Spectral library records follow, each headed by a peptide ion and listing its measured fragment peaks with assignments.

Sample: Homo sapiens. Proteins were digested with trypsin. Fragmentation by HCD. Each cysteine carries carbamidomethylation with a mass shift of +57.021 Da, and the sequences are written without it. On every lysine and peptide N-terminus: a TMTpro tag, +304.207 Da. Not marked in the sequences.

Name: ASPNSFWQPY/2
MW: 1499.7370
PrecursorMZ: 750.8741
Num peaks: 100
110.07 73
120.08 349 immonium F
136.08 52 immonium Y
159.09 570 immonium W
165.05 22
170.06 51
173.15 17
175.09 22
175.12 62
178.17 18
179.17 31
181.10 33
182.08 95 y1
187.09 42
204.11 45
207.11 16
208.11 38
209.09 44
212.10 36
230.17 303
232.18 81
233.13 21
233.18 145
248.20 23
279.13 731 y2
280.67 16
281.12 37 internal SPN-H2O
298.12 116
299.14 24 internal SPN
305.22 301 tag ion
315.15 46
323.23 18
334.15 20
337.69 27
348.26 33 a1
372.20 75
376.25 186 b1
381.21 48
388.29 192
389.18 86 y3-H2O
390.30 34
407.24 15
416.26 28
418.30 145
427.25 21
434.29 16
435.29 27 a2
445.27 30 b2-H2O
447.22 95
451.32 734
463.28 355 b2
501.34 176
518.25 22
519.25 67
522.26 112
530.32 26
547.78 49
561.37 52
562.35 145
565.33 241
579.38 534
617.30 21
619.37 29
636.40 999
643.43 17
646.38 44 a4
648.35 18
659.42 136
672.40 32
674.38 167 b4
687.42 31
691.40 17
694.41 34
705.43 59
706.41 46
716.39 31
719.39 20
723.42 106
733.42 358 a5
734.40 220
743.40 178 b5-H2O
761.41 296 b5
852.44 21
853.44 41
862.47 42
878.47 17
880.48 215 a6
890.47 105 b6-H2O
908.48 315 b6
1050.57 19
1066.56 74 a7
1081.55 27
1093.56 16
1094.56 72 b7
1111.58 34
1222.61 27 b8
1339.64 18
1340.65 20
1343.66 17
1346.67 20
Reliability: 0.99